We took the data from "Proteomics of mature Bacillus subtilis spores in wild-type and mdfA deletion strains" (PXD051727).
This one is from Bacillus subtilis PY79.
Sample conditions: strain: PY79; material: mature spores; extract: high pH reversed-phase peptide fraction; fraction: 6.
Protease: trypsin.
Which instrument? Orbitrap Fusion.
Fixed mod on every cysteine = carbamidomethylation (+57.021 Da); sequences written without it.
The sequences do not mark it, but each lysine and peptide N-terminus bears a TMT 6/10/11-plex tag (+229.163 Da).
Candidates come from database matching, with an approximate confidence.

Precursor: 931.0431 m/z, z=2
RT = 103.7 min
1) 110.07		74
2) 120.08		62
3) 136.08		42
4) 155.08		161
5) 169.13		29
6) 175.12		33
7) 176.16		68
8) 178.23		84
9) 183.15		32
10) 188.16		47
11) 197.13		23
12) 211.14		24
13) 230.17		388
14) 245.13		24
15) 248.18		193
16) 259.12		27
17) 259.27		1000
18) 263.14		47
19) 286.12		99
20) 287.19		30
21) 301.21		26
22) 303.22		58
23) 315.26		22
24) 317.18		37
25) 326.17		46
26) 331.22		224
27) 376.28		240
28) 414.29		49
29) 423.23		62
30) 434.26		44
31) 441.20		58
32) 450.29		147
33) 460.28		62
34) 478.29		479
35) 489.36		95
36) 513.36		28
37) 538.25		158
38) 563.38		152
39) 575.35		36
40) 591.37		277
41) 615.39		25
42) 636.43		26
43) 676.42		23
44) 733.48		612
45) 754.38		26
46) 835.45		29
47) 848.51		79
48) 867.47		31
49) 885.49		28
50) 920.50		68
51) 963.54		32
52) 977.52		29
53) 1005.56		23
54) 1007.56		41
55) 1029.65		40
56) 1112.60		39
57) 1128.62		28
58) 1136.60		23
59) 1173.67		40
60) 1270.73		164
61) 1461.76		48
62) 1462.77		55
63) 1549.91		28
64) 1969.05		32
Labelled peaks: {"immonium F": 120.08, "internal LP-CO": 183.15, "internal LP": 211.14, "intact tag": 230.17, "internal PF": 245.13, "a1": 303.22, "internal PLD": 326.17, "b1": 331.22, "y1": 376.28, "internal PPLD": 423.23, "internal PLDD": 441.20, "a2": 450.29, "b2-H2O": 460.28, "b2": 478.29, "y2": 489.36, "internal PPLDD": 538.25, "a3": 563.38, "b3": 591.37, "y3": 636.43, "y4": 733.48, "y5": 848.51, "y6": 963.54, "b8": 1128.62, "y8": 1173.67, "y9": 1270.73}
Proposed peptides:
- TFLPPLDDPFLK, confident
Mass error: -4.6 ppm
Backbone bonds with an ion: 10 of 11
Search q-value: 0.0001
Species: Bacillus subtilis
Observed mass: 1860.072 Da